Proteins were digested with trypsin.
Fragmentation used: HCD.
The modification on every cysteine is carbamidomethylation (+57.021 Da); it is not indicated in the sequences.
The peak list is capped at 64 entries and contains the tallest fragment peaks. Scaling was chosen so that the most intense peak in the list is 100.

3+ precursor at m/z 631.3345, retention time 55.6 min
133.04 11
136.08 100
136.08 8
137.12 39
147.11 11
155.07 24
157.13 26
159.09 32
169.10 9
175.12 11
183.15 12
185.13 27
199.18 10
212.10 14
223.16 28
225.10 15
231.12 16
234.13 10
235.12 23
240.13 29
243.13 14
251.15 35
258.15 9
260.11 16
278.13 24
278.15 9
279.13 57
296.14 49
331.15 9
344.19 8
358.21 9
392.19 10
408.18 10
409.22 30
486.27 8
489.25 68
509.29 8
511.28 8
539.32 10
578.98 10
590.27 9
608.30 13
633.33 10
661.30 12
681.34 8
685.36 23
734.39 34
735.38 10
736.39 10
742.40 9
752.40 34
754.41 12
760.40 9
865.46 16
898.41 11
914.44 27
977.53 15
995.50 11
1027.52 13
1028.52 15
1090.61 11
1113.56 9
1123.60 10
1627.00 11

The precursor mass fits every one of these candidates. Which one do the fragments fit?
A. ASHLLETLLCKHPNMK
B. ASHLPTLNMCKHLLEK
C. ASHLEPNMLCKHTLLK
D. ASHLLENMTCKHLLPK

A (ASHLLETLLCKHPNMK). Matched b and y ions: 12 for A, 5 for B, 4 for C and 4 for D.

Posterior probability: 99%
Annotation: immonium C(cam) (133.04), y1 (147.11), b3-H2O (278.13), y2 (278.15), b3 (296.14), internal-LET (344.19), y3 (392.19), b4 (409.22), y4 (489.25), b6-H2O (633.33), b7-H2O (734.39), y12^2 (742.40), b7 (752.40), y6 (754.41), b8 (865.46), y7 (914.44), y8 (1027.52), y8+i (1028.52), y9-NH3 (1123.60)